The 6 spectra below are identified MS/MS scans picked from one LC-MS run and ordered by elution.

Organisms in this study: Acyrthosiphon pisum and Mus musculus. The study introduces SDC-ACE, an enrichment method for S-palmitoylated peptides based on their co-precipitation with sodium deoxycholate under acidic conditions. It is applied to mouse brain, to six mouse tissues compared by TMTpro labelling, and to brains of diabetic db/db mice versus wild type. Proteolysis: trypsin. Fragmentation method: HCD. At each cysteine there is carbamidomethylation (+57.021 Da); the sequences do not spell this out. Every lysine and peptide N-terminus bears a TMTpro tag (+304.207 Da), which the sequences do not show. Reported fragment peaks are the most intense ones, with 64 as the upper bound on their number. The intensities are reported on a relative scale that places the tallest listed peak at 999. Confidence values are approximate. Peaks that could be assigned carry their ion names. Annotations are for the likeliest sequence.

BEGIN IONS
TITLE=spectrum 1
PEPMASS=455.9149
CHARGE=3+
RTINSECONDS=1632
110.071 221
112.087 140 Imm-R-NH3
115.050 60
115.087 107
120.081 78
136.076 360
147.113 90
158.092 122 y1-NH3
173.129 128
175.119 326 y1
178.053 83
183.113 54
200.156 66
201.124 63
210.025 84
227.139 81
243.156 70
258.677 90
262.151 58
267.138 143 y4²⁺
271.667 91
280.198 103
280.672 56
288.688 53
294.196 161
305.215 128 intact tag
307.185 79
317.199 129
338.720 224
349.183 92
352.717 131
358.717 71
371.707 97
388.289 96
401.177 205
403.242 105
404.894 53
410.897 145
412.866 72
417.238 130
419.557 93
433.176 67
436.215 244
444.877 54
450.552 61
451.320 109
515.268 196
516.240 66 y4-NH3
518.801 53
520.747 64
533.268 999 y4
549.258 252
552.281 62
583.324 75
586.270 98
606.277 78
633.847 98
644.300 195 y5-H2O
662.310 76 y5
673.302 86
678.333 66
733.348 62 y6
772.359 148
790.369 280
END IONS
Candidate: LSQAEQETR 0.98
Modifications: only the fixed ones; Theoretical neutral mass: 1364.7220 Da; Explained intensity: 27%; Bond coverage: 4 of 8; Order not fixed by the main ion series: L1-Q3, Q6-T8

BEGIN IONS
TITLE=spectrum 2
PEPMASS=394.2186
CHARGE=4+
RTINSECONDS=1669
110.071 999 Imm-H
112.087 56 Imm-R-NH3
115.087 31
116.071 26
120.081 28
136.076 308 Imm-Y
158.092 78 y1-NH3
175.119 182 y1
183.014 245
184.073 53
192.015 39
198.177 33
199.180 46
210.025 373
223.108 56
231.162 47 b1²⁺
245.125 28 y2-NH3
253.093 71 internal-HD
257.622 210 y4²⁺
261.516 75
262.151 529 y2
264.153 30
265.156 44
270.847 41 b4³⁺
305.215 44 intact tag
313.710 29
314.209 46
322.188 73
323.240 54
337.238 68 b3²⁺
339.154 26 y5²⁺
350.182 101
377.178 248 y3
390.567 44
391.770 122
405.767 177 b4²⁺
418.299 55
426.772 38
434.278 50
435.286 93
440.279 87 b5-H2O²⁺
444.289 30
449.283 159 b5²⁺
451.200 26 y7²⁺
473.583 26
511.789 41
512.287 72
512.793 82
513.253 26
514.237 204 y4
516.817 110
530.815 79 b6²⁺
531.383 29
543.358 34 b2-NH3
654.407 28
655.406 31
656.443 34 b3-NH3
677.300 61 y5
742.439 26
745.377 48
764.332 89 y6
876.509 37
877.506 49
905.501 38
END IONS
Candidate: RVLHSYHDSR 0.99
Modifications: only the fixed ones; Theoretical neutral mass: 1572.8446 Da; Explained intensity: 61%; Bond coverage: 8 of 9; Order not fixed by the main ion series: V2-L3

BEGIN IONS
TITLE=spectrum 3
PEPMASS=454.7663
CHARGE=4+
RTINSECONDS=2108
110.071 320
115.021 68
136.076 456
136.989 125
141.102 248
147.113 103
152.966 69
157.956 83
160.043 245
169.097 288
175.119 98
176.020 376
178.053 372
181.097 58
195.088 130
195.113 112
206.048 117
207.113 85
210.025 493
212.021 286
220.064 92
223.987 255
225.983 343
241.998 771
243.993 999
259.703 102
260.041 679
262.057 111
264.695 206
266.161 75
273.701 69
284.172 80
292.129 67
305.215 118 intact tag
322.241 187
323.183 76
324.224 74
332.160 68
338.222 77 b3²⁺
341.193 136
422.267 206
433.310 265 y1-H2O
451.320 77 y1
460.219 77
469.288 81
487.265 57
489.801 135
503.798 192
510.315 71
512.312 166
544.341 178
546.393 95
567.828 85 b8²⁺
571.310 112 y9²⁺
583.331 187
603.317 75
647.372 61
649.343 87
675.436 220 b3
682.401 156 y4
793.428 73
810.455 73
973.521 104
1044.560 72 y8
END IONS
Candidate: RTLPSTSSSGSK 0.90
Modifications: only the fixed ones; Theoretical neutral mass: 1815.0347 Da; Explained intensity: 10%; Bond coverage: 4 of 11; Order not fixed by the main ion series: R1-L3, S5-S8, S9-S11

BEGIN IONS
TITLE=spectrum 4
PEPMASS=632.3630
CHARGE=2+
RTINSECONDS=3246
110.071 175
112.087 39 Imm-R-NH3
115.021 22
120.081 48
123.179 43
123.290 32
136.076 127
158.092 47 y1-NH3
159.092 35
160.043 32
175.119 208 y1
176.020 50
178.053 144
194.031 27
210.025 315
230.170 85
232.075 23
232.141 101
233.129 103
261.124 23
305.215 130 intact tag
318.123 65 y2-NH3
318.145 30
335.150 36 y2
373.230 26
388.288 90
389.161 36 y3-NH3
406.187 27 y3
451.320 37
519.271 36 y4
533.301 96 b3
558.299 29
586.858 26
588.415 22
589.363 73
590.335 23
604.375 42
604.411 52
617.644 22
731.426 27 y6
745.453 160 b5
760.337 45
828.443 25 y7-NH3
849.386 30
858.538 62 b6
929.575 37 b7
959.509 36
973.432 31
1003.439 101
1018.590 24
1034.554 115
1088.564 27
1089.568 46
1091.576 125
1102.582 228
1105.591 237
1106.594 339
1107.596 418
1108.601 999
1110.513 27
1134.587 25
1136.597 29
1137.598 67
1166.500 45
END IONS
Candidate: GGNVILACR 0.90
Modifications: only the fixed ones; Theoretical neutral mass: 1262.7090 Da; Explained intensity: 18%; Bond coverage: 5 of 8; Order not fixed by the main ion series: G1-N3, V4-I5

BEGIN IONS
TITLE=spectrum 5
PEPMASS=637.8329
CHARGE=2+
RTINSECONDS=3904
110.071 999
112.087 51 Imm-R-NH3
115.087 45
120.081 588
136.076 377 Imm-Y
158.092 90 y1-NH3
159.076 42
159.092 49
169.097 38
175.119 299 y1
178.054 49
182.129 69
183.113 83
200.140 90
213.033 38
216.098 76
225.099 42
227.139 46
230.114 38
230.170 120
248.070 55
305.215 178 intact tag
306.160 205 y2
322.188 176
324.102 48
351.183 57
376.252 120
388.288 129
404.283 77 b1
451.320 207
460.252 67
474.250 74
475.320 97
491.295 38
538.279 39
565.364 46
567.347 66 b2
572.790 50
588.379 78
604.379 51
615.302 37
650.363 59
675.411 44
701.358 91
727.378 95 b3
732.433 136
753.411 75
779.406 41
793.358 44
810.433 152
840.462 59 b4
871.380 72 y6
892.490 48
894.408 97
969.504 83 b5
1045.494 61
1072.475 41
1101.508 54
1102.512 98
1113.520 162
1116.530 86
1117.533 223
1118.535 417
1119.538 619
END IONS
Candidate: VYCLEMR 0.99
Modifications: only the fixed ones; Theoretical neutral mass: 1273.6484 Da; Explained intensity: 21%; Bond coverage: 6 of 6; Order not fixed by the main ion series: none

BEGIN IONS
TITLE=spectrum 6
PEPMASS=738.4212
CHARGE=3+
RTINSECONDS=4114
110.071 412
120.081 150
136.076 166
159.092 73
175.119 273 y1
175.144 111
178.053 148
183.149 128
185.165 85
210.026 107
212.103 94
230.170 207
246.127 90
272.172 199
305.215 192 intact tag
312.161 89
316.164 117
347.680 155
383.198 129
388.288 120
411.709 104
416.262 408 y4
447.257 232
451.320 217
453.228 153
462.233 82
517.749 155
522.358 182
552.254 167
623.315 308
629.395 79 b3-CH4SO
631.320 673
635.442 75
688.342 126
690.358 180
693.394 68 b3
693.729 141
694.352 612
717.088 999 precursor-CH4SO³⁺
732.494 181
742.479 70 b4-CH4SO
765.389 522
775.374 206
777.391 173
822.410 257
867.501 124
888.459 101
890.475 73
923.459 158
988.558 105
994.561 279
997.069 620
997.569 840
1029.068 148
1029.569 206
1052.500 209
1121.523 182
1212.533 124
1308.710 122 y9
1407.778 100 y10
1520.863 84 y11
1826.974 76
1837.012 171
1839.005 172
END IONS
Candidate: M(ox)LQLVEESKDAGIR 0.90
Modifications: oxidation on M1; Theoretical neutral mass: 2212.2382 Da; Explained intensity: 18%; Bond coverage: 5 of 13; Order not fixed by the main ion series: M1-Q3, E6-D10, A11-I13